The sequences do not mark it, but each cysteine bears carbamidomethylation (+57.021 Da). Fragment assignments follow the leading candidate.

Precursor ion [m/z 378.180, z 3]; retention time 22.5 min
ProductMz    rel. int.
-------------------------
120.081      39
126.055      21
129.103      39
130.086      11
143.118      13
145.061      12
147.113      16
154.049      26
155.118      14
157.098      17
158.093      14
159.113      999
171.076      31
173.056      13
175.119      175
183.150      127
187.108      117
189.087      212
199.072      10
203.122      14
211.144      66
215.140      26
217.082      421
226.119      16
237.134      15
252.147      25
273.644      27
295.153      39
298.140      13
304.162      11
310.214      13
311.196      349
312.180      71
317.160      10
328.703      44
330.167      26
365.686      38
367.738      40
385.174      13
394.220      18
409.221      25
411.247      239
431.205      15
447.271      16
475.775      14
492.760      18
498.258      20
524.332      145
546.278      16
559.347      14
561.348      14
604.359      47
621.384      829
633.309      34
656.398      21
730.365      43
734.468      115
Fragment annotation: 175.119 [y1 +R], 304.162 [y2 +E], 546.278 [y4 +LE], 273.644 [y4²⁺], 633.309 [y5 +S], 317.160 [y5²⁺], 217.082 [b2 +SE], 158.093 [y1-NH3], 199.072 [b2-H2O], 189.087 [a2]
Likeliest peptide: SEPWSLEER, medium; SEWPSLEER, very low
The order of two neighbouring residues is in doubt.
Measured neutral mass: 1131.518 Da

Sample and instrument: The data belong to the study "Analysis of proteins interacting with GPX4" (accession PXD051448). The biological material was derived from Homo sapiens. Sample details: strain: A375; material: cell lysate; genotype: overexpression of Flag-GPX4; extract: anti-Flag immunoprecipitation. Proteolysis was carried out with trypsin. Data were collected with HCD fragmentation on LTQ Orbitrap.